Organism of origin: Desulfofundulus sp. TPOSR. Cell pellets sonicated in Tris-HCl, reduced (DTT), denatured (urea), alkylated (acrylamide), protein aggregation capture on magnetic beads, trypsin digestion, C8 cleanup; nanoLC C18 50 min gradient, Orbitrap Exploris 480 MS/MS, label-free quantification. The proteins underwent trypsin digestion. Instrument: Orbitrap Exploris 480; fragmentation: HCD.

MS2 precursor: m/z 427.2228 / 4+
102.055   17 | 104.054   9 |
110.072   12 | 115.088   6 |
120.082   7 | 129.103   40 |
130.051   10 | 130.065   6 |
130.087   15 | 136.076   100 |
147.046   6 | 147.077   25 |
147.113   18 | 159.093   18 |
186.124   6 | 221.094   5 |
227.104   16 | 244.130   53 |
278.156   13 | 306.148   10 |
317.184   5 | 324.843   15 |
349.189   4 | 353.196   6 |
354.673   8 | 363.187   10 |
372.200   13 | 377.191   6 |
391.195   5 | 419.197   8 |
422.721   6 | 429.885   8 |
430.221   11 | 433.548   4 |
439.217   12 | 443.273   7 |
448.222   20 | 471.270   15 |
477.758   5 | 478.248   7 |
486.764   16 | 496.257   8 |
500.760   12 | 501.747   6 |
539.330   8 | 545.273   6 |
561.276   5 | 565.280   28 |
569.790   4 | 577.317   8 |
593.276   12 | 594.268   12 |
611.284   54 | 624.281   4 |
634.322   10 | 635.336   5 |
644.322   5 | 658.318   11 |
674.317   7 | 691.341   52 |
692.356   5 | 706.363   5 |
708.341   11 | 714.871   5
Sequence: TRNVPHTGHEWLMK (99%)
Elemental formula: C75H116N24O20S
Explained intensity: 32%
Backbone bonds with an ion: 8 of 13
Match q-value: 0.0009
Annotation:
mz,ion
102.055,imm E
104.054,imm M
110.072,imm H
129.103,y1-H2O
130.087,y1-NH3
147.113,y1
159.093,imm W
278.156,y2
353.196,b6²⁺
372.200,b3
377.191,b10³⁺
422.721,parent-H2O⁴⁺
439.217,b11³⁺
443.273,a4
471.270,b4
500.760,b9²⁺
565.280,b10²⁺
577.317,y4
658.318,b11²⁺
706.363,y5
714.871,b12²⁺